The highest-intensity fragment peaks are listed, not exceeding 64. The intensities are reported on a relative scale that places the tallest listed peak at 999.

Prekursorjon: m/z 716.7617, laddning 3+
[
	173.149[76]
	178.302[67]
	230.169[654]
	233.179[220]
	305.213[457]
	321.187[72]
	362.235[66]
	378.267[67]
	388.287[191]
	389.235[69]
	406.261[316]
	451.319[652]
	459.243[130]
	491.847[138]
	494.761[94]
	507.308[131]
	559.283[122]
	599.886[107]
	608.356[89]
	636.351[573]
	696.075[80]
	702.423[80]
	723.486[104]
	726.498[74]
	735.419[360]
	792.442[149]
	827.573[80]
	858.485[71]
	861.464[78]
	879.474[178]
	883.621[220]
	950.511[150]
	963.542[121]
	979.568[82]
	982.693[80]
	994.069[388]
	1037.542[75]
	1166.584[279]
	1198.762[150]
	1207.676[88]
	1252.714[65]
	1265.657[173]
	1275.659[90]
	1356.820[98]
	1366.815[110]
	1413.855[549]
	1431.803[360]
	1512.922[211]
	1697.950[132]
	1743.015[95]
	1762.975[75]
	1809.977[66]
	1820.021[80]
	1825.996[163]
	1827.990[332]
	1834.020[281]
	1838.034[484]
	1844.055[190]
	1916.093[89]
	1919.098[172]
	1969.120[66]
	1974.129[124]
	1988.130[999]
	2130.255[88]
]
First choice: [TMTpro]-TTEVGSASEVK[TMTpro]K[TMTpro] (confidence 0.99)
Mods: a TMTpro tag on the N-terminus, a TMTpro tag on K11 and a TMTpro tag on K12; Elemental formula: C75[13C]21H165N17[15N]6O30; Monoisotopic mass: 2147.2619 Da; Matched intensity: 45%; Bonds covered: 11 of 11; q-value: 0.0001; From protein: Band 4.1-like protein 2 (Epb41l2, O70318); Protein's organism: Mus musculus; Residues whose order the peaks leave open: none
Peak identities: cleaved tag 305.213, a1 378.267, b1 406.261, y1 451.319, y3^2+ 491.847, b2 507.308, y5^2+ 599.886, a3 608.356, b3 636.351, b4 735.419, b5 792.442, b6-H2O 861.464, b6 879.474, y2 883.621, b7 950.511, y3 982.693, b8 1037.542, b9 1166.584, y5 1198.762, b10 1265.657, y7 1356.820, y8 1413.855, y9 1512.922, b11 1697.950, y11 1743.015

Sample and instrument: The biological material was derived from Mus musculus. Conditions of this sample: strain: C57BL/6J; genotype: wild type; mixed in run: ages 6, 15, 24 and 30 months. The peptides result from digestion with trypsin. Spectrometer: Orbitrap Fusion Lumos.